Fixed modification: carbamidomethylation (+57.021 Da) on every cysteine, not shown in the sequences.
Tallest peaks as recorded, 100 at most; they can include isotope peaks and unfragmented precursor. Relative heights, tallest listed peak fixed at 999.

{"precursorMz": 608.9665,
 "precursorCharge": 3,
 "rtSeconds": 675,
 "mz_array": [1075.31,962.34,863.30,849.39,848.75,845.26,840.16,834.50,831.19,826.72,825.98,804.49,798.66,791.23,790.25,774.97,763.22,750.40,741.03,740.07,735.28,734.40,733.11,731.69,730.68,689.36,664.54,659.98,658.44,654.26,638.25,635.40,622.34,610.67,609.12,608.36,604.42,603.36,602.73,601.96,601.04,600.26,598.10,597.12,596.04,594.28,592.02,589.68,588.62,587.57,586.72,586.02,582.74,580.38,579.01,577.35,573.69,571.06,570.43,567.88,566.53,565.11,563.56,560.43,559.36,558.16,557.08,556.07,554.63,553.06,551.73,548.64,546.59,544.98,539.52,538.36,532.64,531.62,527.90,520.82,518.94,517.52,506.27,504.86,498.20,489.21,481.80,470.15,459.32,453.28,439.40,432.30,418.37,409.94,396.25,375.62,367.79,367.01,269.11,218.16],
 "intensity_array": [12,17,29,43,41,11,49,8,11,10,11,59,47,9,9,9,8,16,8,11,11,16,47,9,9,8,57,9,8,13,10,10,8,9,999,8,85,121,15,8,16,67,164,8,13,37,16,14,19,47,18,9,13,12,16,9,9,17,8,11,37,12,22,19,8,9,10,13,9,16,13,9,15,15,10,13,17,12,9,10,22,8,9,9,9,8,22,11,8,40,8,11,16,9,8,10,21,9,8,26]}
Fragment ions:
218.16,y2 +AK
734.40,y6
367.79,y6(2+)
538.36,y9(2+) +IVE
664.54,y11(2+) +HD
798.66,y13(2+) +MH
532.64,y13(3+)
849.39,y14(2+) +T
566.53,y14(3+)
498.20,b4
750.40,b6 +HD
546.59,b9(2+) +IVE
804.49,b13(2+)
Peptide matches:
  KTMHHDIVECRAEAK - 99%
Modifications: only the fixed ones
Formula: C75H125N25O24S2
Error: +0.3 ppm
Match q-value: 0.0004
Source protein: Nematode cuticle collagen N-terminal domain-containing protein (col-119, Q18799)
Protein's organism: Caenorhabditis elegans
Neutral mass: 1823.878 Da
Residues the ladder does not order: M3-H4, H5-D6, I7-E9, C10-E13, A14-K15

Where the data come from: The material is from Caenorhabditis elegans. Young adult worms homogenized in NP-40 lysis buffer, Benzonase-treated; insoluble pellet washed, amyloids recovered in water washes and salted out with 200 mM NaCl; trypsin and chymotrypsin digestion; Orbitrap Fusion Lumos LC-MS/MS. Protein cleavage by trypsin. The instrument in this experiment was Orbitrap Fusion Lumos; ions were fragmented by HCD. The fragment scans are low resolution (about ±0.5 m/z).